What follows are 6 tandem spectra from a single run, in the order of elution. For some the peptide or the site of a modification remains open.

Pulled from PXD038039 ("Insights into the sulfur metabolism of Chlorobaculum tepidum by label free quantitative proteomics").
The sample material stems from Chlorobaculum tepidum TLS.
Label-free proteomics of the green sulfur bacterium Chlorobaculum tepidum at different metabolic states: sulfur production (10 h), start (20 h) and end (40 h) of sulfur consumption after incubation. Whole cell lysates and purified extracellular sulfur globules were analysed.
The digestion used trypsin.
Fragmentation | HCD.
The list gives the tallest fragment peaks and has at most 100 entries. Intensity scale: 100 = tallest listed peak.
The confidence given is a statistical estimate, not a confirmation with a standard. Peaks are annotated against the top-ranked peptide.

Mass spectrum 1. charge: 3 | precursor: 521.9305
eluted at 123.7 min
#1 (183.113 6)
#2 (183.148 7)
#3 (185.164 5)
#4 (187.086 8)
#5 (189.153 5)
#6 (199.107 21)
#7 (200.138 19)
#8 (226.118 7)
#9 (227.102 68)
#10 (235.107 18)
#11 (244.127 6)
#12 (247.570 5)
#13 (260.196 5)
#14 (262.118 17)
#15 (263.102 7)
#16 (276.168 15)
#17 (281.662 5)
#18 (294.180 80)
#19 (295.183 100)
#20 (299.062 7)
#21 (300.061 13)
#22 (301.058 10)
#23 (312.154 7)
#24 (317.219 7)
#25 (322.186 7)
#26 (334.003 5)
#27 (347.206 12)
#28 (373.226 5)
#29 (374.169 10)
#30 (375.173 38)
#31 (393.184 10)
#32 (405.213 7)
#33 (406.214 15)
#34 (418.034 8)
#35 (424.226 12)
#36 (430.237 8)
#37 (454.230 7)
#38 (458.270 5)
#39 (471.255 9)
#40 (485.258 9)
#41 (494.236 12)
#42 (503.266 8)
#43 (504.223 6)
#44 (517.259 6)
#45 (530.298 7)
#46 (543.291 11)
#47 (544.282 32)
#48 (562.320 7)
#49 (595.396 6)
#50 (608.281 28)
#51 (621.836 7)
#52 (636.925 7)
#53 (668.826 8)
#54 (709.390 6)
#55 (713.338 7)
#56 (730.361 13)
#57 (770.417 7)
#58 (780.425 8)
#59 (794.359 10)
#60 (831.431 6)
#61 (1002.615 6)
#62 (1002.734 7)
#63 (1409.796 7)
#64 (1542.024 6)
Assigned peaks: 276.168 y2 | 494.236 y4 | 608.281 y5 | 794.359 y6 | 668.826 y10++ | 471.255 b4 | 770.417 b6 | 430.237 y4-CH4SO | 544.282 y5-CH4SO | 730.361 y6-CH4SO | 454.230 b4-NH3 | 200.138 a2
Peptide call: NIKDLWWNAM[Oxidation]TR, probability 90%
Modified residues: oxidation on M10
Molecular formula: C70H106N20O19S

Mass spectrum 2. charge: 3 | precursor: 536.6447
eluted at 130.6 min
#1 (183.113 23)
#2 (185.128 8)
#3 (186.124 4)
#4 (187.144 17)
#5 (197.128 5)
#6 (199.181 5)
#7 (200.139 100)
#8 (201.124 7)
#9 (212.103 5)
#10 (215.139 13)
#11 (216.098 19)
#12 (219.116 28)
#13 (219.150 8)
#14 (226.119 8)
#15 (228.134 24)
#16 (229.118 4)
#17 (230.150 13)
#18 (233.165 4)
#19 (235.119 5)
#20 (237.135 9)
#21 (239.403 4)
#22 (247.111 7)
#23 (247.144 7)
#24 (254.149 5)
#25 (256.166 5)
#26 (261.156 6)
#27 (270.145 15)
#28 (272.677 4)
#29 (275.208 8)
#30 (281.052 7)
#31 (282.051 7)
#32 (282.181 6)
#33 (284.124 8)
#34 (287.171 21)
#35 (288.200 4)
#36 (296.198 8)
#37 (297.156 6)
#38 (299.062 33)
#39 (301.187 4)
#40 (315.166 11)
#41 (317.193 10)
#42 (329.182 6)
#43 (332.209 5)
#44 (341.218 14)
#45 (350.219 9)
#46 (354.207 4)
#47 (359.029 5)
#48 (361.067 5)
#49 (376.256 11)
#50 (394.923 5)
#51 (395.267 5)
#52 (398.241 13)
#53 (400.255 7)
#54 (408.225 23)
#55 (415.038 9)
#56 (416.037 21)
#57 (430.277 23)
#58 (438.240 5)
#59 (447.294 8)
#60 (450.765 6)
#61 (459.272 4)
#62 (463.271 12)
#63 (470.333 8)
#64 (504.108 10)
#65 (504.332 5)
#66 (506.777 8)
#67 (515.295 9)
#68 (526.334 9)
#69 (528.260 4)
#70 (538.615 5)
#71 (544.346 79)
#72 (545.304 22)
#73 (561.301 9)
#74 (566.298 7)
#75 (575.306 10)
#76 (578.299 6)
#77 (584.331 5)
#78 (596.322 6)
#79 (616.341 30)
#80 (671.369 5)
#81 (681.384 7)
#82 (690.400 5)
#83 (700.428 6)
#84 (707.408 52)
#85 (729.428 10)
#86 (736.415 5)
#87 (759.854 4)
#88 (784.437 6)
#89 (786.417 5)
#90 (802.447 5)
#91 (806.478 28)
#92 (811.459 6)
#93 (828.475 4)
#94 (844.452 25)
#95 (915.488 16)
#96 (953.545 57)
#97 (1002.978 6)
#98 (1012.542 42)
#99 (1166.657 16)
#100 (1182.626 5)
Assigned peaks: 275.208 y2 | 376.256 y3 | 447.294 y4 | 544.346 y5 | 272.677 y5++ | 707.408 y6 | 354.207 y6++ | 806.478 y7 | 953.545 y8 | 1166.657 y11 | 228.134 b2 | 341.218 b3 | 802.447 b8 | 526.334 y5-H2O | 784.437 b8-H2O | 200.139 a2 | 216.098 int. TGG | 270.145 int. PAT | 301.187 int. ATK | 315.166 int. TGGV | 329.182 int. LTGG | 398.241 int. PATK
Peptide call: NLLTGGVFVYPATKK, probability 99%
Modified residues: none
Molecular formula: C76H122N18O20
Another precursor seems to contribute: M[Oxidation]VLVHPADIADIAAR (3+), giving 247.111 b2 | 317.193 y3 | 430.277 y4 | 545.304 y5 | 596.322 b5 | 616.341 y6 | 729.428 y7 | 844.452 y8 | 915.488 y9 | 1012.542 y10

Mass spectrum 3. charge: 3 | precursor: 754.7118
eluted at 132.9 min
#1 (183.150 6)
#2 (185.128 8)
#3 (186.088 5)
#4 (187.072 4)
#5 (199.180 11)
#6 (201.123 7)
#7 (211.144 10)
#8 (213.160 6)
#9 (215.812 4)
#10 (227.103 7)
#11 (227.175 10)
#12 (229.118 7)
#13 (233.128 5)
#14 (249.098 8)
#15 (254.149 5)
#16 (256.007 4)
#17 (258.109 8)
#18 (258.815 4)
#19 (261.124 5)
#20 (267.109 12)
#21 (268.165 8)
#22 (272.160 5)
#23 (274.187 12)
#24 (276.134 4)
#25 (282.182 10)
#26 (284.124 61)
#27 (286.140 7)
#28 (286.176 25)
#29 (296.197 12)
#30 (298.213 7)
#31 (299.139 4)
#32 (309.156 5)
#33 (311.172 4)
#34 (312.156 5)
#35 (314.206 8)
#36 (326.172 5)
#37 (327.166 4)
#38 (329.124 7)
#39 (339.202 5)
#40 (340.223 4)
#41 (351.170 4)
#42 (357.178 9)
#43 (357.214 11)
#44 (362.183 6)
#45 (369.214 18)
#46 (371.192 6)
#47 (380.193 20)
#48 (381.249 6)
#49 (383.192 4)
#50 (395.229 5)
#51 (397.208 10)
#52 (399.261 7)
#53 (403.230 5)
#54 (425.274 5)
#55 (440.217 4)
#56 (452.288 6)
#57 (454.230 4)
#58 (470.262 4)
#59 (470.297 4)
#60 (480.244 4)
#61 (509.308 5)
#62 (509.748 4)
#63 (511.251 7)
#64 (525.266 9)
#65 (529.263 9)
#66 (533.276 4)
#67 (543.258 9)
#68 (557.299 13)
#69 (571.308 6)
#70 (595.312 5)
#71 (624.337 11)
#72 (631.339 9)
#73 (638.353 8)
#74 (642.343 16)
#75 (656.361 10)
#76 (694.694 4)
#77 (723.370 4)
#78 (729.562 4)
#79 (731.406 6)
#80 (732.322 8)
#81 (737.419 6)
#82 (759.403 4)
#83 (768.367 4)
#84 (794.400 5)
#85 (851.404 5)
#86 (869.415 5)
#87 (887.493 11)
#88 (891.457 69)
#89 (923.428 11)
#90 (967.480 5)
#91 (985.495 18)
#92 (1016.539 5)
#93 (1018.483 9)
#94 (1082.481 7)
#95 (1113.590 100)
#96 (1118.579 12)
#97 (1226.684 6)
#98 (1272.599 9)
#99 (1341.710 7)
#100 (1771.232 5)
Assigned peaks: 274.187 y2 | 403.230 y3 | 631.339 y5 | 794.400 y6 | 891.457 y7 | 1118.579 y10 | 267.109 b2 | 380.193 b3 | 543.258 b4 | 768.367 b6 | 869.415 b7 | 1272.599 b11 | 249.098 b2-H2O | 362.183 b3-H2O | 851.404 b7-H2O | 268.165 int. AVP | 309.156 int. PQT-H2O | 327.166 int. PQT
Peptide call: EHLYPQTFQGAVPYVEEVR, probability 99%
Modified residues: none
Molecular formula: C104H152N26O31

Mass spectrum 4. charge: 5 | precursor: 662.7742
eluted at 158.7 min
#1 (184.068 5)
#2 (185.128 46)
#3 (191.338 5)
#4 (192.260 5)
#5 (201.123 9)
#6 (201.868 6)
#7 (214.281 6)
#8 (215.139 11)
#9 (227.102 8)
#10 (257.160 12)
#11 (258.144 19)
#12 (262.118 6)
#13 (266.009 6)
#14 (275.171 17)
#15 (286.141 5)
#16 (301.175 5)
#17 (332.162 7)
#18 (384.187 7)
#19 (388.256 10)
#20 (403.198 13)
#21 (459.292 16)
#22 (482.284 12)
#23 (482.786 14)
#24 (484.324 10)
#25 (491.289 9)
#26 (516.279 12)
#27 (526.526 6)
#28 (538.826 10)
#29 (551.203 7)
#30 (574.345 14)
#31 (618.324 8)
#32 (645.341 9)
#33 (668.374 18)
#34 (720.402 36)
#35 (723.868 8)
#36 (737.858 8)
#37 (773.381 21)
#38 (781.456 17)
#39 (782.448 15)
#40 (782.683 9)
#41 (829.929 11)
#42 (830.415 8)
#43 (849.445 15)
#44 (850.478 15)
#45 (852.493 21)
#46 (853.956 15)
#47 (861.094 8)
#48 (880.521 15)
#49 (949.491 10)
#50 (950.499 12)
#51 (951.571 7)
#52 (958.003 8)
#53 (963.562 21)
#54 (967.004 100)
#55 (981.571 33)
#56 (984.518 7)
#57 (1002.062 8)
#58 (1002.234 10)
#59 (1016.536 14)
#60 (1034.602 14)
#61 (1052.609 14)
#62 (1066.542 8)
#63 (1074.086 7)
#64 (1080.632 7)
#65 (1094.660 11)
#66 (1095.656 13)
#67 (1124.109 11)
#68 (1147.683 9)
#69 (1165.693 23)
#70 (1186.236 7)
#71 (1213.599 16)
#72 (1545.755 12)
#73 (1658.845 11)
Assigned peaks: 275.171 y2 | 388.256 y3 | 459.292 y4 | 720.402 y7 | 849.445 y8 | 950.499 y9 | 853.956 y15++ | 967.004 y17++ | 1016.536 y18++ | 185.128 b2 | 852.493 b8 | 1165.693 b11 | 257.160 y2-H2O | 258.144 y2-NH3 | 958.003 y17-H2O++ | 1147.683 b11-H2O | 574.345 b11-H2O++ | 262.118 int. GGF
Peptide call: IALSVRPDLVTLVPEKREELTTEGGFAIQK, probability 90%
Modified residues: none
Molecular formula: C148H249N39O46

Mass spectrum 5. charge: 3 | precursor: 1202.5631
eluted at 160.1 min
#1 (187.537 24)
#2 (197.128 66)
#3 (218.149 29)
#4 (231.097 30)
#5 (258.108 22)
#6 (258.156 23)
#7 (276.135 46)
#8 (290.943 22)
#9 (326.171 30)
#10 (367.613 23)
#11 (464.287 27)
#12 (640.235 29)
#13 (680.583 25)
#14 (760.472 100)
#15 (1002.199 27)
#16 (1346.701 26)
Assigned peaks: 218.149 y2 | 464.287 y4 | 760.472 y7 | 1346.701 y12 | 197.128 b2-H2O | 326.171 b3-H2O | 231.097 int. TE | 258.108 int. EQ | 276.135 int. FQ
Peptide call: LTEEQYFQIITEYEDNQDLEDNDPAKFVAK, probability 60%; else another sequence or form, probability 40%

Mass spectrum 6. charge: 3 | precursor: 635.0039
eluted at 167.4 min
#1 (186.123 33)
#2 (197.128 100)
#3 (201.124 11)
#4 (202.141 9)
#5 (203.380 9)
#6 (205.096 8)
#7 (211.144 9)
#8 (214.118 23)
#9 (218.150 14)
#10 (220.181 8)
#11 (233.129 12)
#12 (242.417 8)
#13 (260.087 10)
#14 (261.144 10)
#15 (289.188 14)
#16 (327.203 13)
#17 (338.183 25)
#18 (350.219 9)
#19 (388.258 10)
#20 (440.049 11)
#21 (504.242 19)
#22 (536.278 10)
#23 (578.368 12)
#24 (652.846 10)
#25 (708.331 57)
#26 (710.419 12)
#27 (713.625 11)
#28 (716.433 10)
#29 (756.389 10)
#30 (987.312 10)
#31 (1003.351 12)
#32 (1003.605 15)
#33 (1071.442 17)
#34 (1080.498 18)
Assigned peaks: 218.150 y2 | 504.242 y5 | 708.331 y7 | 1080.498 y11 | 214.118 b2 | 327.203 b3 | 710.419 b8 | 201.124 y2-NH3 | 186.123 a2 | 260.087 int. SDG
Peptide call: NVIAIAAGISDGLGFGDNAK, probability 90%
Modified residues: none
Molecular formula: C83H135N23O28